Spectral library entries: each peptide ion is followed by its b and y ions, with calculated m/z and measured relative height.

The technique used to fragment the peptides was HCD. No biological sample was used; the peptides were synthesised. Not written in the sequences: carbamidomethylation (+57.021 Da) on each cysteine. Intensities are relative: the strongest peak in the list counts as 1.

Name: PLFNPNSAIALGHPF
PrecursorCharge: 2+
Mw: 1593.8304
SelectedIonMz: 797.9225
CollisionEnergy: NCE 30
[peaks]
(211.14,1.00) "b2"
(1123.59,0.89) "y11"
(263.14,0.79) "y2"
(472.26,0.52) "b4"
(358.21,0.38) "b3"
(641.34,0.28) "y6"
(457.22,0.23) "y4"
(1237.63,0.21) "y12"
(562.30,0.19) "y11^2"
(754.42,0.17) "y7"
(1384.70,0.17) "y13"
(570.30,0.13) "y5"
(912.49,0.13) "y9"
(666.86,0.13) "b13^2"
(400.20,0.10) "y3"
(825.46,0.10) "y8"
(1026.54,0.10) "y10"
(1332.71,0.09) "b13"
(1195.65,0.08) "b12"
(841.42,0.07) "b8"
(1025.54,0.07) "b10"
(954.50,0.06) "b9"
(166.09,0.06) "y1"
(770.38,0.05) "b7"
(1138.63,0.05) "b11"
(619.32,0.04) "y12^2"
(569.31,0.04) "b5"

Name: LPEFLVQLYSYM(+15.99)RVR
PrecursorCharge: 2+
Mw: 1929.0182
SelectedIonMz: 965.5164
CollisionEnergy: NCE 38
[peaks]
(487.26,1.00) "b4"
(340.19,0.57) "b3"
(175.12,0.46) "y1"
(211.14,0.41) "b2"
(600.34,0.27) "b5"
(827.47,0.19) "b7"
(699.41,0.16) "b6"
(274.19,0.15) "y2"
(430.29,0.12) "y3"
(828.93,0.08) "b13^2"
(940.55,0.06) "b8"
(1231.63,0.05) "y9"
(990.48,0.05) "y7"
(1656.85,0.05) "b13"
(1103.57,0.04) "y8"
(908.97,0.03) "y14^2"
(616.32,0.03) "y9^2"
(1719.89,0.02) "y13"

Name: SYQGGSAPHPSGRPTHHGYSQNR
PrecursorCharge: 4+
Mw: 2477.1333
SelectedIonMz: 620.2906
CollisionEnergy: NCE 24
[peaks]
(700.67,1.00) "y20^3"
(743.35,0.66) "y21^3"
(251.10,0.16) "b2"
(681.66,0.12) "y19^3"
(797.39,0.07) "y14^2"
(609.96,0.07) "y16^3"
(379.16,0.06) "b3"
(598.78,0.05) "y10^2"
(662.65,0.03) "y18^3"
(633.64,0.03) "y17^3"
(914.44,0.03) "y16^2"
(531.93,0.02) "y14^3"
(436.18,0.01) "b4"
(431.20,0.01) "y7^2"
(724.34,0.01) "y6"
(797.71,0.01) "y22^3"
(577.61,0.01) "y15^3"
(865.91,0.01) "y15^2"
(667.32,0.01) "y5"
(748.86,0.01) "y13^2"
(861.40,0.01) "y7"
(809.38,0.01) "b16^2"
(443.20,0.01) "b9^2"
(175.12,0.01) "y1"

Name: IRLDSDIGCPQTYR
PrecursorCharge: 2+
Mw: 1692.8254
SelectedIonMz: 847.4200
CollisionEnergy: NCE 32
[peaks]
(994.48,1.00) "y8"
(700.36,0.87) "b6"
(498.30,0.75) "b4"
(175.12,0.47) "y1"
(1196.54,0.46) "y10"
(1030.50,0.34) "b9"
(664.34,0.30) "y5"
(881.39,0.28) "y7"
(1424.65,0.28) "y12"
(1311.56,0.14) "y11"
(270.19,0.08) "b2"